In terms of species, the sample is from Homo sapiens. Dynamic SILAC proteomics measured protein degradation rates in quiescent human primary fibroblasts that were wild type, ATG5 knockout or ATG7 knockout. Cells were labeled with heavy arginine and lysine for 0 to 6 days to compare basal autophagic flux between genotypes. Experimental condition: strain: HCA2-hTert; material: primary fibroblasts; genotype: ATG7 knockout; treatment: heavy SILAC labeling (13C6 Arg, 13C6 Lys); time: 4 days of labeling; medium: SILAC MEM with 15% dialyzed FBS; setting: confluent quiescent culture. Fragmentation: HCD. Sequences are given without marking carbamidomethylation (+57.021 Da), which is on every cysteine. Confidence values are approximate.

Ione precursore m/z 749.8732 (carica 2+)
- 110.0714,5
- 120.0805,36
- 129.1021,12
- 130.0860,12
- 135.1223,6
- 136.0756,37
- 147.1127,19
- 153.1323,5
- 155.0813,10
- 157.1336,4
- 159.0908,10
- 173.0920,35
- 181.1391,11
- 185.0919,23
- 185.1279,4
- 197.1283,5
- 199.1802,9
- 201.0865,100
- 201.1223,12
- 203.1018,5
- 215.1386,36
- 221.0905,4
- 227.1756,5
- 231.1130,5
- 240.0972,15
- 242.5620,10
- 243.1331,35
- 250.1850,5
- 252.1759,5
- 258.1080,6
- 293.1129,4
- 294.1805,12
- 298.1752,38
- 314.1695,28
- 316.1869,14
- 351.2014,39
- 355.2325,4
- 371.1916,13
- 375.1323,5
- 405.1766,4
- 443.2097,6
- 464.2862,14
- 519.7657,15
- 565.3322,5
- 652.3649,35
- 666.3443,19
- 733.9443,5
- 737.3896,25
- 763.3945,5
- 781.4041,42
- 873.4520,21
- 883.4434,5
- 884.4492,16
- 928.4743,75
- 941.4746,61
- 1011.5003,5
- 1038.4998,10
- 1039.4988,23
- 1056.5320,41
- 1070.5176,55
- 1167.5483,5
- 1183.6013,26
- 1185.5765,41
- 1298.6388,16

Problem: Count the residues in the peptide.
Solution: It contains 13 residues.

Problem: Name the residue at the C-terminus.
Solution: Residue: lysine (K).

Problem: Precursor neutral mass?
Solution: With 1.00728 as the proton mass, (m/z − 1.00728) × 2 = 1497.732 Da.

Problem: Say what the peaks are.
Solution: 147.1127 [y1 +K]; 294.1805 [y2 +F]; 351.2014 [y3 +G]; 464.2862 [y4 +I]; 565.3322 [y5 +T]; 652.3649 [y6 +S]; 781.4041 [y7 +E]; 928.4743 [y8 +F]; 1056.5320 [y9 +Q]; 1185.5765 [y10 +E]; 201.0865 [b2 +AE]; 314.1695 [b3 +L]; 443.2097 [b4 +E]; 129.1021 [y1-H2O]; 130.0860 [y1-NH3]; 763.3945 [y7-H2O]; 1039.4988 [y9-NH3]; 519.7657 [y9-H2O(2+)]; 173.0920 [a2]; 197.1283 [TI-H2O internal]; 215.1386 [TI internal]; 240.0972 [EQ-H2O internal]; 243.1331 [EL internal]; 258.1080 [EQ internal]; 371.1916 [LEQ internal]; 405.1766 [EQF internal]; 120.0805 [imm(F)]

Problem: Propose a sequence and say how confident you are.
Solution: AELEQFESTIGFK
Confidence: firm, 99%